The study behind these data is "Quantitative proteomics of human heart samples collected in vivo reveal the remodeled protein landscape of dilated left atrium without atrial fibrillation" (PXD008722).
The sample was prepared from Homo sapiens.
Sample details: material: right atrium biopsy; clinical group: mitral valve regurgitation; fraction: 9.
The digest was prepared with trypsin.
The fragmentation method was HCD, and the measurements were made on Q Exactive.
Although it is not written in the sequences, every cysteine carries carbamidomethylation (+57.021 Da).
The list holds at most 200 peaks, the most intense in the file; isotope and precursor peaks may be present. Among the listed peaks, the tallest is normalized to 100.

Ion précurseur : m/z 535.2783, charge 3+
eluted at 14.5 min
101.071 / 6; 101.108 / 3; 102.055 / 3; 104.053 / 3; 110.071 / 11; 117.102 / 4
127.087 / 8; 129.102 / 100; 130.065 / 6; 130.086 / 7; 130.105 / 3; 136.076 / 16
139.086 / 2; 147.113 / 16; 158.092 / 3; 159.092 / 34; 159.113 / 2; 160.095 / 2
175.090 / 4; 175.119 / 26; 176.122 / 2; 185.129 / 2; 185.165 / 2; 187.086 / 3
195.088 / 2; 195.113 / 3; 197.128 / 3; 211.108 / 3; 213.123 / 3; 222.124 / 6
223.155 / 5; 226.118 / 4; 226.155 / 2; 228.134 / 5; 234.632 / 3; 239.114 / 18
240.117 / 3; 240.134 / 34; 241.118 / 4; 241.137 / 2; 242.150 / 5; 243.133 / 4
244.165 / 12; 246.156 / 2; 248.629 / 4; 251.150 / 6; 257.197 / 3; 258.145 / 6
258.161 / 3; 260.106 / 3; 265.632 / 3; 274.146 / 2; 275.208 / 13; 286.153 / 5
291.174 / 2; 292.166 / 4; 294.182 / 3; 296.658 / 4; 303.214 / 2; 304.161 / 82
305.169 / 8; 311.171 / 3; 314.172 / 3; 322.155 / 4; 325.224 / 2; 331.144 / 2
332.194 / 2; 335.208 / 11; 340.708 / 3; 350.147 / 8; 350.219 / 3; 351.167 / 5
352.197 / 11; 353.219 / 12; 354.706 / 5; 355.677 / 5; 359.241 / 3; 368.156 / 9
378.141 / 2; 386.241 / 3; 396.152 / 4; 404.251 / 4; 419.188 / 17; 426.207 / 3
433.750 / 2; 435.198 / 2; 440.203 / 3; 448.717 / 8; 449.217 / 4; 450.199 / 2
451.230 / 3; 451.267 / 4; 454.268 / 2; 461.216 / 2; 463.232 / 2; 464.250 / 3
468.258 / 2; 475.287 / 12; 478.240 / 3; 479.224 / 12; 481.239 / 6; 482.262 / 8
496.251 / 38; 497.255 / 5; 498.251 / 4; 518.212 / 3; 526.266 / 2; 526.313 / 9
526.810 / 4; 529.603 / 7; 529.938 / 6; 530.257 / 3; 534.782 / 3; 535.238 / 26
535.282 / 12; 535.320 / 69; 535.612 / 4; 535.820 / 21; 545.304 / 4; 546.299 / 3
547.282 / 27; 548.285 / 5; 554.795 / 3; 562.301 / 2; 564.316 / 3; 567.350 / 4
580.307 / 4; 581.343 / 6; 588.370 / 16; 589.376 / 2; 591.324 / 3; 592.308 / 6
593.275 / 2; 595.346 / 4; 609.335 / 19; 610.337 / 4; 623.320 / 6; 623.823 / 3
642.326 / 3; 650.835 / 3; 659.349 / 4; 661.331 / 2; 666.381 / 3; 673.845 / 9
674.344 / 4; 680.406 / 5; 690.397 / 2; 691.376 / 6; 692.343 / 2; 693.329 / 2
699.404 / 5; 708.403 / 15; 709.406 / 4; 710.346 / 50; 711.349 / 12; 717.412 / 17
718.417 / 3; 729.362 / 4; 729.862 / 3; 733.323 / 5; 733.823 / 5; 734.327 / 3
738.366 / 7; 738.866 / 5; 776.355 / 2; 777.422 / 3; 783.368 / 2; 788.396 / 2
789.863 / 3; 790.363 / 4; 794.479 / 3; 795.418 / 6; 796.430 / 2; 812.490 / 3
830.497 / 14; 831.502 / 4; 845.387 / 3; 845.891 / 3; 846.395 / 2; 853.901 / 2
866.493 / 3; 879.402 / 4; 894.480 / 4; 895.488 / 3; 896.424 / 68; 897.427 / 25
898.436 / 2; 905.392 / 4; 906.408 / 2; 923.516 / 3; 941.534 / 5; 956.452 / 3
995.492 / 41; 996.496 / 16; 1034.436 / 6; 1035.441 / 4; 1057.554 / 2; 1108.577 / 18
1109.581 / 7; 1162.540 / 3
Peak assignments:
101.108 a1
102.055 Imm-E
110.071 Imm-H
136.076 Imm-Y
158.092 y1-NH3
159.092 Imm-W
160.095 Imm-W iso1
175.119 y1
176.122 y1 iso1
223.155 internal HI-CO
239.114 internal TH
240.117 internal TH iso1
240.134 b2-H2O
241.118 b2-NH3
241.137 b2-H2O iso1
248.629 b4 2+
251.150 internal HI
258.145 b2
265.632 y4-NH3 2+
274.146 y4 2+
286.153 y2-H2O
292.166 internal YK
296.658 b5-NH3 2+
304.161 y2
305.169 b5 2+
322.155 internal WY-CO
350.147 internal WY
350.219 internal HIV
352.197 internal THI
354.706 b6 2+
355.677 y5 2+
368.156 internal ETH
419.188 y3
440.203 y6-NH3 2+
448.717 y6 2+
449.217 internal VWY
451.267 internal THIV
468.258 a4
478.240 b4-H2O
479.224 b4-NH3
481.239 internal ETHI
496.251 b4
497.255 b4 iso1
498.251 y7 2+
529.603 precursor-NH3 3+
529.938 precursor-NH3 3+ iso1
530.257 y4-NH3
535.282 precursor 3+
535.612 precursor 3+ iso1
547.282 y4
548.285 y4 iso1
554.795 y8 2+
562.301 internal IVWY
581.343 a5
591.324 b5-H2O
592.308 b5-NH3
593.275 internal WYKD
609.335 b5
610.337 b5 iso1
623.320 y9 2+
623.823 y9 2+ iso1
642.326 b10-NH3 2+
650.835 b10 2+
673.845 y10 2+
674.344 y10 2+ iso1
680.406 a6
690.397 b6-H2O
691.376 b6-NH3
708.403 b6
709.406 b6 iso1
710.346 y5
711.349 y5 iso1
729.362 y11-H2O 2+
729.862 y11-H2O 2+ iso1
738.366 y11 2+
738.866 y11 2+ iso1
866.493 a7
879.402 y6-NH3
894.480 b7
895.488 b7 iso1
896.424 y6
897.427 y6 iso1
898.436 y6 iso2
995.492 y7
996.496 y7 iso1
1057.554 b8
1108.577 y8
1109.581 y8 iso1
Hits:
1) KETHIVWYKDER: 0.99
Calculated monoisotopic mass: 1602.8154 Da
Precursor error: -1.5 ppm
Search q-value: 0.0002
Precursor neutral mass: 1602.813 Da
Order not fixed by the main ion series: none